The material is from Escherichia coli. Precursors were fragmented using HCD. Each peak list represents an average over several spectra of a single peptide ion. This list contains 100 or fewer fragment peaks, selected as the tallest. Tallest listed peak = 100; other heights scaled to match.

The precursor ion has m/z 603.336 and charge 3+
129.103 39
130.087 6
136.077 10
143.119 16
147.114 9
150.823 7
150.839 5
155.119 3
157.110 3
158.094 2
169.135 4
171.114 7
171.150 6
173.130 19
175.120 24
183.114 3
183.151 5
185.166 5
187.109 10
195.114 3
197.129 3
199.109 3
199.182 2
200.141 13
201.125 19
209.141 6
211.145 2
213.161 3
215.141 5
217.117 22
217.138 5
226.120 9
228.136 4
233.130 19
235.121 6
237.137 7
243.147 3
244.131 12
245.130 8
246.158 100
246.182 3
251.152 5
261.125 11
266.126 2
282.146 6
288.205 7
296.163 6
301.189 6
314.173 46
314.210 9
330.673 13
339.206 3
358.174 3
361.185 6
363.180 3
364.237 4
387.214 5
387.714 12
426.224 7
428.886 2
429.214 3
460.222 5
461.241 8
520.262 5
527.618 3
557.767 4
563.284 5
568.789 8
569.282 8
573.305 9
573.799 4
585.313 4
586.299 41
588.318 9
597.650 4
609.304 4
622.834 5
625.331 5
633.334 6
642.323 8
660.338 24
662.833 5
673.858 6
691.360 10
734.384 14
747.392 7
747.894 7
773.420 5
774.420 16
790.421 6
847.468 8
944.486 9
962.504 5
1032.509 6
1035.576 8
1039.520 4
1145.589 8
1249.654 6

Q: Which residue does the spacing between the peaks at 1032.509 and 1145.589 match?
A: Peak-to-peak difference 113.080; matches leucine or isoleucine (L/I), residue mass 113.084.

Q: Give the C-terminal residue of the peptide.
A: It is arginine (R).

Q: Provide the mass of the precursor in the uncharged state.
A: 1806.986 Da, i.e. (m/z − 1.00728) × 3.

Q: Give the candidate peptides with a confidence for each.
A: TVLIHVLGSDIPHHNR
Assignment confidence: 99%

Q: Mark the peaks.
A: y1 = 175.12; y5 = 660.34; b2 = 201.13; a2 = 173.13; y5²⁺ = 330.67; y12²⁺ = 691.36; y10²⁺ = 573.31; b3 = 314.21; y10 = 1145.59; y3 = 426.22; y9 = 1032.51; y4²⁺ = 282.15; y4 = 563.28; y6²⁺ = 387.21; y11²⁺ = 622.83; y6 = 773.42; y10²⁺ M+1 = 573.80; internal LIH = 364.24; b2-H2O = 183.11; y1-H2O = 157.11; y1-NH3 = 158.09

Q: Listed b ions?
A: b2 and b3.

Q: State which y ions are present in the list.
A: y1, y3, y4, y5, y6, y9, y10, y11 and y12.

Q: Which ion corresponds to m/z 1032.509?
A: Assignment for m/z 1032.509: y9, i.e. the last 9 residues (GSDIPHHNR), charge 1+.